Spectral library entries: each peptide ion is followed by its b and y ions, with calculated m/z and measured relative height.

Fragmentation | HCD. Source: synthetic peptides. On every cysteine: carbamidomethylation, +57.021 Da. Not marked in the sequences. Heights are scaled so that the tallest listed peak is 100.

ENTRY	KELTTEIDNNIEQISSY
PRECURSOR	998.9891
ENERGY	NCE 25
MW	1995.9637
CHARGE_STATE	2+
#mass/charge	abundance (%)	annotation
182.081	20	y1
258.145	4	b2
269.113	24	y2
356.145	30	y3
371.229	9	b3
469.229	24	y4
472.277	13	b4
573.324	14	b5
579.786	12	b10^2+
597.288	21	y5
636.328	17	b11^2+
700.849	22	b12^2+
702.367	24	b6
726.330	15	y6
764.878	100	b13^2+
815.451	53	b7
821.420	79	b14^2+
839.415	4	y7
864.936	36	b15^2+
908.452	17	b16^2+
930.478	18	b8
953.457	4	y8
1044.521	7	b9
1067.500	4	y9
1158.564	19	b10
1182.527	6	y10
1271.648	37	b11
1295.611	3	y11
1400.690	21	b12
1528.749	8	b13
END

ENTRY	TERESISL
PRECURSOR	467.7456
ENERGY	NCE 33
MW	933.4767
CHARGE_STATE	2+
#mass/charge	abundance (%)	annotation
132.102	74	y1
219.134	100	y2
231.098	5	b2
258.624	1	b4^2+
302.140	5	b5^2+
358.682	1	b6^2+
387.199	9	b3
402.198	9	b7^2+
516.241	11	b4
603.273	99	b5
704.394	11	y6
716.357	90	b6
803.389	50	b7
833.436	3	y7
END

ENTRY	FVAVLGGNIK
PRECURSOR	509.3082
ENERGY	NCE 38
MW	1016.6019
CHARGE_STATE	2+
#mass/charge	abundance (%)	annotation
147.113	19	y1
247.144	99	b2
260.197	11	y2
301.187	2	y6^2+
318.181	51	b3
374.240	11	y3
386.240	2	y8^2+
417.250	4	b4
431.261	17	y4
488.283	66	y5
601.367	74	y6
700.435	24	y7
771.472	100	y8
870.541	5	y9
END

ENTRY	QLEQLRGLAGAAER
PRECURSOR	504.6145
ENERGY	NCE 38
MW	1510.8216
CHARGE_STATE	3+
#mass/charge	abundance (%)	annotation
175.119	62	y1
223.622	1	y4^2+
242.150	4	b2
252.132	1	y5^2+
304.162	6	y2
371.193	5	b3
375.199	18	y3
446.236	12	y4
450.754	20	y9^2+
503.257	57	y5
507.296	30	y10^2+
571.325	47	y11^2+
574.294	49	y6
635.847	100	y12^2+
687.378	5	y7
692.389	25	y13^2+
744.400	27	y8
768.436	3	b6
825.458	2	b7
END

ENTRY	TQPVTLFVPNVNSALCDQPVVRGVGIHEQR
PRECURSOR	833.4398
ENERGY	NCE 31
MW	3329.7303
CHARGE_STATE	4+
#mass/charge	abundance (%)	annotation
175.119	14	y1
230.114	64	b2
303.178	26	y2
327.166	2	b3
426.235	6	b4
526.291	6	y9^2+
527.282	4	b5
569.279	5	y4
575.826	4	y10^2+
583.965	2	y15^3+
640.366	8	b6
645.339	2	y17^3+
673.886	26	y12^2+
737.916	84	y13^2+
739.385	10	y6
787.435	11	b7
795.429	24	y14^2+
815.752	36	y22^3+
848.775	6	y23^3+
875.444	69	y15^2+
886.503	12	b8
895.474	6	y8
931.986	69	y16^2+
967.505	40	y17^2+
1011.021	51	y18^2+
1068.042	73	y19^2+
1097.599	2	b10
1117.577	24	y20^2+
1174.598	17	y21^2+
1223.124	100	y22^2+
1272.659	12	y23^2+
1346.193	8	y24^2+
1402.735	2	y25^2+
1453.259	3	y26^2+
1474.824	4	y13
END

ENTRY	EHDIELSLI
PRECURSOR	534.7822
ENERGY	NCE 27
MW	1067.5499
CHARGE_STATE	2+
#mass/charge	abundance (%)	annotation
132.102	100	y1
245.186	43	y2
267.109	11	b2
495.220	13	b4
624.262	47	b5
737.346	51	b6
824.378	98	b7
937.463	35	b8
END

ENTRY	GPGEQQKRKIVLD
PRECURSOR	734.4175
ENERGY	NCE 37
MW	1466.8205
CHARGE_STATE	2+
#mass/charge	abundance (%)	annotation
155.081	42	b2
212.103	32	b3
247.129	24	y2
341.146	30	b4
441.233	10	b8^2+
469.204	10	b5
505.281	54	b9^2+
561.823	70	b10^2+
597.263	9	b6
611.357	100	b11^2+
628.870	11	y10^2+
667.899	93	b12^2+
705.907	16	y12^2+
743.477	17	y6
871.572	15	y7
999.631	19	y8
1009.554	24	b9
1122.638	9	b10
1127.690	17	y9
1256.732	9	y10
1313.754	33	y11
END

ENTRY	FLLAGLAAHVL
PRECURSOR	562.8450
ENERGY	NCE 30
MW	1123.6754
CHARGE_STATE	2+
#mass/charge	abundance (%)	annotation
132.102	1	y1
231.170	2	y2
261.160	100	b2
312.197	1	y6^2+
368.229	23	y3
374.244	25	b3
376.227	1	y8^2+
432.769	3	y9^2+
439.266	10	y4
445.281	4	b4
447.763	1	b9^2+
497.298	1	b10^2+
502.302	3	b5
510.303	14	y5
615.386	1	b6
623.388	5	y6
680.409	42	y7
751.446	45	y8
864.530	50	y9
894.520	1	b9
977.614	3	y10
END